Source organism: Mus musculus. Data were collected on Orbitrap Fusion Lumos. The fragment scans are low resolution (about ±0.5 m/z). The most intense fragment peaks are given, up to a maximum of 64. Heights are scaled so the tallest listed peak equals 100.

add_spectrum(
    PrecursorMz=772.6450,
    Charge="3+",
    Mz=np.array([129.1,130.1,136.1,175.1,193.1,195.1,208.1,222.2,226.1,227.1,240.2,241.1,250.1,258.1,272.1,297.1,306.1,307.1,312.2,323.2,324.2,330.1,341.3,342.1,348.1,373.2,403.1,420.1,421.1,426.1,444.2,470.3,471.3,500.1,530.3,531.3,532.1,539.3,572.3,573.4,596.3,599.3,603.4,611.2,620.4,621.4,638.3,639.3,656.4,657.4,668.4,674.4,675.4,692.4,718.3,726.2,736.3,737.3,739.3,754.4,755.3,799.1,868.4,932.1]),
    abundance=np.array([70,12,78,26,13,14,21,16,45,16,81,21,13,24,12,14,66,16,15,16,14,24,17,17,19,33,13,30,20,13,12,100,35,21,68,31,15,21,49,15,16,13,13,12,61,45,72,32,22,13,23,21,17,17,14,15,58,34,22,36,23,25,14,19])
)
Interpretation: EKT[+79.9663]PSPKEEDEEAES[+79.9663]PPEK
Est. probability: 55%
Not ruled out: EKTPS[+79.9663]PKEEDEEAES[+79.9663]PPEK, 40%
Organism: Mus musculus; Observed mass: 2314.913 Da
Marked peaks (top candidate):
373.2 y3
470.3 y4
799.1 y13^2
258.1 b2
611.2 b10^2
129.1 y1-18
668.4 y6-98
739.3 y7-98
868.4 y8-98
240.2 b2-18
341.3 b3-98
539.3 y5-98 or y9-18^2
471.3 y4 M+1